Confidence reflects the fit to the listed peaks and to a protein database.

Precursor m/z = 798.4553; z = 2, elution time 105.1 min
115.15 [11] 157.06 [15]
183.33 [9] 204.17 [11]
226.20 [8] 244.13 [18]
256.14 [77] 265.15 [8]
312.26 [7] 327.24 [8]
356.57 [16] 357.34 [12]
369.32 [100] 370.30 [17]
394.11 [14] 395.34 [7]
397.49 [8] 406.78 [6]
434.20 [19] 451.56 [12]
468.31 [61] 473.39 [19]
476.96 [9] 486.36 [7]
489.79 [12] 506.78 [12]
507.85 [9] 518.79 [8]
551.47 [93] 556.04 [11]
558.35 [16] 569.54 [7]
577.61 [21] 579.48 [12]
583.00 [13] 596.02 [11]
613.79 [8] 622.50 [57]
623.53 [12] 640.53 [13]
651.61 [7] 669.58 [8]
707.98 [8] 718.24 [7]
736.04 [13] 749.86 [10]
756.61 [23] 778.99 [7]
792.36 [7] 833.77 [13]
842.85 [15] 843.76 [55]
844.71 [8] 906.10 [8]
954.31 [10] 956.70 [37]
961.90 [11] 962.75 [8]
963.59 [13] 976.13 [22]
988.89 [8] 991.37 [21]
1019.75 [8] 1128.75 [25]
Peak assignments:
204.17	y2+
558.35	y6+
756.61	y8+
843.76	y9+
956.70	y10+
1128.75	y12+
157.06	b1+
256.14	b2+
369.32	b3+
468.31	b4+
569.54	b5+
640.53	b6+
551.47	b5-H2O+
622.50	b6-H2O+
370.30	b3+ isotope
623.53	b6-H2O+ isotope
844.71	y9+ isotope
ID: [Carbamyl]-LVLVTAISPTPAGEGK 0.90
PTMs: carbamylation on the N-terminus; Calculated monoisotopic mass: 1594.8930 Da; Error: +1.9 ppm; Matched intensity: 55%; Cleavages seen: 10 of 15; From protein: Formate--tetrahydrofolate ligase (fhs, A9VZT0); Precursor neutral mass: 1594.896 Da

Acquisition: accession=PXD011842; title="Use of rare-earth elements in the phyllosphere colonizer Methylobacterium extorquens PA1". The specimen is from Methylorubrum extorquens PA1. Sample conditions: strain: PA1; material: bacterial cells. Proteins were digested with trypsin. Spectra were recorded on Orbitrap Fusion using HCD fragmentation. MS2 resolution: low (0.5 m/z tolerance).